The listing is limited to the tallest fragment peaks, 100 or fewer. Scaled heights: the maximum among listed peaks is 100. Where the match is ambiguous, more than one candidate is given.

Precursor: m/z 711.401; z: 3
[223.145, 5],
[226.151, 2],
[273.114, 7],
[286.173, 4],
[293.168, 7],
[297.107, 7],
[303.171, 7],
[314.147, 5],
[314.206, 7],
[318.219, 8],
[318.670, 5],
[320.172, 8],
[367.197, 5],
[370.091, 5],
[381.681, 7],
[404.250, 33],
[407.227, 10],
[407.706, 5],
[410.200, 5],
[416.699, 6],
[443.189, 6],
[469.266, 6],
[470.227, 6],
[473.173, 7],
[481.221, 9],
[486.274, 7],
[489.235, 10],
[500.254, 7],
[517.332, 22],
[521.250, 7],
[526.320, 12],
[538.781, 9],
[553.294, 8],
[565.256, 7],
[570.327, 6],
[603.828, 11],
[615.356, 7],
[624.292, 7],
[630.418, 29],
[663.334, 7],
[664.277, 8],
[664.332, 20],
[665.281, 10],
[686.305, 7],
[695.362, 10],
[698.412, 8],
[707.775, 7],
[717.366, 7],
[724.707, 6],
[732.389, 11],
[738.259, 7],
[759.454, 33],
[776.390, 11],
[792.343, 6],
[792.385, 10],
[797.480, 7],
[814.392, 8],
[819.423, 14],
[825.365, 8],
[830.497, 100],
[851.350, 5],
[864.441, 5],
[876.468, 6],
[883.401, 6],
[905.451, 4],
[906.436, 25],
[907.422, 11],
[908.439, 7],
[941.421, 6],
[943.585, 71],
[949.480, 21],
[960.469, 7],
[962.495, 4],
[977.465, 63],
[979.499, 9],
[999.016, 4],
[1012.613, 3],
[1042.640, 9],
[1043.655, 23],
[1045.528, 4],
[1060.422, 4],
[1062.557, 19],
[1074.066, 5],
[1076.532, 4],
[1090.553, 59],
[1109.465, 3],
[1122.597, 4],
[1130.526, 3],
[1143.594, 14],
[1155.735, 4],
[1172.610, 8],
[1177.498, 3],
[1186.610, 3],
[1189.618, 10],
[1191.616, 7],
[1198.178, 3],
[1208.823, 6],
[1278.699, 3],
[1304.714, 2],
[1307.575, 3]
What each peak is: 404.250: y4; 517.332: y5 +L; 630.418: y6 +L; 759.454: y7 +E; 830.497: y8 +A; 943.585: y9 +L; 1042.640: y10 +V; 1155.735: y11 +L; 565.256: b5; 664.332: b6 +V; 792.385: b7 +Q; 906.436: b8 +N; 977.465: b9 +A; 489.235: b9^2+; 1090.553: b10 +L; 1189.618: b11 +V; 1172.610: b11-NH3; 1062.557: a10; 314.147: int QNA; 314.206: int LLS
Best candidate: YKGESVQNALVLAELLSAVK (confidence 0.99)
Elemental formula: C96H162N24O30 | Calculated mass: 2131.1889 Da | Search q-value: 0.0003 | Taxon: Mus musculus | Observed mass: 2131.181 Da | Order not fixed by the main ion series: Y1-S5, S17-K20

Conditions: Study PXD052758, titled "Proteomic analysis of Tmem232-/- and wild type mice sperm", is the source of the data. Source species: Mus musculus. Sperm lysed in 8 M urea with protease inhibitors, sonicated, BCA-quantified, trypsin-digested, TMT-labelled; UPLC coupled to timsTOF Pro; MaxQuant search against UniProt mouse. Sample details: material: sperm from caudal epididymis; time: 8 weeks old; multiplexed genotypes: Tmem232 knockout and wild type. Digestion was done with trypsin. Recorded on timsTOF Pro. Fragments with a clear isotope pattern were recalculated as singly charged ions.